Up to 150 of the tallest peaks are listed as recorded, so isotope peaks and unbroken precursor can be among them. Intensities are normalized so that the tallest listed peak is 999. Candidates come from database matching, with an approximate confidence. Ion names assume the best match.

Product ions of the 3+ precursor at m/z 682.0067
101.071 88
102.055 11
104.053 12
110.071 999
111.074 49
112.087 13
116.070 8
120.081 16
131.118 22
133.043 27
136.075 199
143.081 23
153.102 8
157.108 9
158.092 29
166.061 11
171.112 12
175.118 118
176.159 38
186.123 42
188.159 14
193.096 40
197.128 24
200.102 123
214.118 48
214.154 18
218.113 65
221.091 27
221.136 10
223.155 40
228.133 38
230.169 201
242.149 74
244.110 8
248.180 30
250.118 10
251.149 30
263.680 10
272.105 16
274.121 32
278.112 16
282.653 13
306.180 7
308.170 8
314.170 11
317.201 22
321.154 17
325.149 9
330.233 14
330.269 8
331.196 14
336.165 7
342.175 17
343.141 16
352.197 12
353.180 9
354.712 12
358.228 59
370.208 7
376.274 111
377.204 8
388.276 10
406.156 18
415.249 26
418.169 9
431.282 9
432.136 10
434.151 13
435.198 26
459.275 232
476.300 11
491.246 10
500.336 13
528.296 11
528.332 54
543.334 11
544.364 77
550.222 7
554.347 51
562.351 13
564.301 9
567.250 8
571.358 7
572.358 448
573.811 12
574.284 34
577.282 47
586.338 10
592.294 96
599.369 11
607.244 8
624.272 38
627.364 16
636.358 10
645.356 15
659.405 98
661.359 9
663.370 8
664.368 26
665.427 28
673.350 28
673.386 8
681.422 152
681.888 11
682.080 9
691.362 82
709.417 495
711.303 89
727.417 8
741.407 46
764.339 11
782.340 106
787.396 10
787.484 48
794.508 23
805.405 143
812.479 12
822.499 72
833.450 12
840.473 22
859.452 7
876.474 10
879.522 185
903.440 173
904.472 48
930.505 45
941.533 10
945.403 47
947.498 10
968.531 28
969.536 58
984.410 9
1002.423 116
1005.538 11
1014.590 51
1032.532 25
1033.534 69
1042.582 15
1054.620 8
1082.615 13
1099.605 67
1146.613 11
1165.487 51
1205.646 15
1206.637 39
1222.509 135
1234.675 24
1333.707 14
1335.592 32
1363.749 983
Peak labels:
101.071  imm. Q
110.071  imm. H
111.074  imm. H 13C
112.087  imm. R-NH3
136.075  imm. Y
157.108  y1-H2O
158.092  y1-NH3
171.112  int(LG)
175.118  y1
193.096  int(GY-CO)
221.091  int(GY)
223.155  int(IH-CO)
230.169  whole tag
250.118  int(NY-CO)
251.149  int(IH)
278.112  int(NY)
308.170  int(HLG)
321.154  y2-NH3
330.233  a1
352.197  int(TIH)
358.228  b1
431.282  a2
435.198  y3-NH3
459.275  b2
544.364  a3
550.222  y4-NH3
554.347  b3-H2O
567.250  y4
572.358  b3
607.244  y5-NH3
624.272  y5
681.422  a4
709.417  b4
711.303  y6
782.340  y7
794.508  a5
822.499  b5
879.522  b6
945.403  y8
984.410  y9-H2O
1002.423  y9
1014.590  a7
1042.582  b7
1099.605  b8
1165.487  y10
1222.509  y11
1333.707  b10
1335.592  y12
Proposed peptide: [+229.1629]-QTIHLGYGYASGDNYR
Probability correct: 99%
Could also be: none
Modified residues: a TMT 6/10/11-plex tag on the N-terminus
Chemical formula: C88[13C]4H135N24[15N]O28
Calculated monoisotopic mass: 2043.0013 Da
Error: -1.5 ppm
Intensity explained: 55%
Cleavages seen: 13 of 15
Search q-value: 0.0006
Source protein: Uncharacterized protein (NEMVEDRAFT_v1g243188, A7S6E5)
Position in protein: 880-895
Measured neutral mass: 2042.998 Da
Stretches of unproven order: D13-Y15

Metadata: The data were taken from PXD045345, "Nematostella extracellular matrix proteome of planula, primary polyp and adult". Sampled organism(s): Nematostella vectensis. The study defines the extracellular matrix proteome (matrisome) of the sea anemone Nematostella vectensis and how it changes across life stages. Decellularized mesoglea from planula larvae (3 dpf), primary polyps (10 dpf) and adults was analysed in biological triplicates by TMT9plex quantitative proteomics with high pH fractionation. Sample conditions: material: decellularized mesoglea (extracellular matrix). The proteins underwent trypsin digestion. MS/MS acquired on Q Exactive.